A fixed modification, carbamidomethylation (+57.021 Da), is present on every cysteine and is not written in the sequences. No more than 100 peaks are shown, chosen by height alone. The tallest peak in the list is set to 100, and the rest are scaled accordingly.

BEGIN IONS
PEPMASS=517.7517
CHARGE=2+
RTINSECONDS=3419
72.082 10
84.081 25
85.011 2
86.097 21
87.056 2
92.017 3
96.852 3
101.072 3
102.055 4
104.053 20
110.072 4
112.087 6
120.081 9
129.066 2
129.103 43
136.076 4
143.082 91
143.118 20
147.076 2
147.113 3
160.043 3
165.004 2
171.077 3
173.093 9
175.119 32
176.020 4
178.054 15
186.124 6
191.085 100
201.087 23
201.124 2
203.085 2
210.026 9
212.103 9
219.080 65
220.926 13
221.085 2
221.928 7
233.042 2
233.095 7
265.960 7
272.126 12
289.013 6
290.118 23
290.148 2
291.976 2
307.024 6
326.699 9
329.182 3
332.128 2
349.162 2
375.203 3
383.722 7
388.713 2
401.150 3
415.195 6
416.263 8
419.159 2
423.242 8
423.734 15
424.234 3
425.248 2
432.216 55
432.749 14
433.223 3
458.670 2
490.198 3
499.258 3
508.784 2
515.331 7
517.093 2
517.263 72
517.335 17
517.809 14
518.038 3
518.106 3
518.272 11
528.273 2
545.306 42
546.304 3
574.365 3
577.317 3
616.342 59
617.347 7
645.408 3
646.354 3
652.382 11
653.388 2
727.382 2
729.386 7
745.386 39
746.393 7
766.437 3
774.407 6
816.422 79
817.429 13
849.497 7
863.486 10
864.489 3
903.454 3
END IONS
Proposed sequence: SMAEAIGAER
Match probability: 99%
Modifications: none
Chemical formula: C41H71N13O16S
Precursor error: +2.5 ppm
Bonds covered: 7 of 9
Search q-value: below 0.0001
Source protein: Pyoverdine synthetase D (pvdD, Q9I182)
Protein positions: 2406-2415
Taxon: Pseudomonas aeruginosa
Fragment matches:
m/z 175.119: y1
m/z 375.203: y3
m/z 432.216: y4
m/z 545.306: y5
m/z 616.342: y6
m/z 745.386: y7
m/z 816.422: y8
m/z 219.080: b2
m/z 290.118: b3
m/z 419.159: b4
m/z 490.198: b5
m/z 415.195: y4-NH3
m/z 528.273: y5-NH3
m/z 727.382: y7-H2O
m/z 401.150: b4-H2O
m/z 191.085: a2
m/z 101.072: int GA-CO
m/z 129.066: int GA
m/z 173.093: int AE-CO
m/z 201.087: int AE
m/z 203.085: int MA
m/z 272.126: int AEA
m/z 332.128: int MAE
m/z 86.097: imm. L/I
m/z 102.055: imm. E
m/z 104.053: imm. M
m/z 112.087: imm. R-NH3
m/z 433.223: y4 M+1
m/z 617.347: y6 M+1
m/z 746.393: y7 M+1
m/z 817.429: y8 M+1

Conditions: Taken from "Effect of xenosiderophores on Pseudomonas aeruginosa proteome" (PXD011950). The sample material stems from Pseudomonas aeruginosa PAO1. Experimental condition: strain: PAO1; material: cell lysate; medium: iron-starvation medium. Peptides were produced with trypsin as the protease. The instrument used was Q Exactive.